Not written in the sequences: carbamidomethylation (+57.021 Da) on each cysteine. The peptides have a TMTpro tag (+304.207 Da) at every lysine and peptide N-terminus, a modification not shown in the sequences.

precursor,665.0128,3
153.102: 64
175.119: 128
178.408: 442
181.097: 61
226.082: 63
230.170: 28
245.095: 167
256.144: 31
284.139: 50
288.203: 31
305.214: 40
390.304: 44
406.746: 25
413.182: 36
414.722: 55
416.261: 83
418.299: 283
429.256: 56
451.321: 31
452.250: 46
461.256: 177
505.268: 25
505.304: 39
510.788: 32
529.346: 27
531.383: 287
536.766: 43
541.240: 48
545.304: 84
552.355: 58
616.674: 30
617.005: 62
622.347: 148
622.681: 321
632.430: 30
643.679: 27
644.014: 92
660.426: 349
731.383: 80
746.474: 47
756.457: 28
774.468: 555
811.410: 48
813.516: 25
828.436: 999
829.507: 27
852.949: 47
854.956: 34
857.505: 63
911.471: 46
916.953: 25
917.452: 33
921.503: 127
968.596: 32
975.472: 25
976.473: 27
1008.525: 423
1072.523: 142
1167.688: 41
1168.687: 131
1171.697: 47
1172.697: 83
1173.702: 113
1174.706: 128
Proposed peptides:
1) LLENM[+15.9949]PM[+15.9949]PWEQIR (0.99)
Modified residues: oxidation on M5 and oxidation on M7
Elemental formula: C82[13C]7H142N20[15N]2O25S2
Calculated monoisotopic mass: 1992.0133 Da
Error: +1.6 ppm
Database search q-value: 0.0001
Ion assignments: y1 = 175.119 | int(M[+15.9949]P) = 245.095 | int(PW-CO) = 256.144 | int(PW) = 284.139 | y2 = 288.203 | cleaved tag = 305.214 | a1 = 390.304 | int(PWE) = 413.182 | y6++ = 414.722 | y3 = 416.261 | b1 = 418.299 | b2 = 531.383 | y8++ = 536.766 | int(PWEQ) = 541.240 | y4 = 545.304 | a3 = 632.430 | precursor-CH4SO+++ = 643.679 | b3 = 660.426 | y5 = 731.383 | a4 = 746.474 | b4-H2O = 756.457 | b4 = 774.468 | y6-NH3 = 811.410 | y6 = 828.436 | b5-CH4SO = 857.505 | y7-CH4SO = 911.471 | b5 = 921.503 | y7 = 975.472 | y7 isotope = 976.473 | y8-CH4SO = 1008.525 | y8 = 1072.523

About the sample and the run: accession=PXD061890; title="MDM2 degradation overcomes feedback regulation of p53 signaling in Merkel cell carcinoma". The sample derives from Homo sapiens. The digestion used trypsin. Instrument = Orbitrap Fusion Lumos; fragmentation = HCD.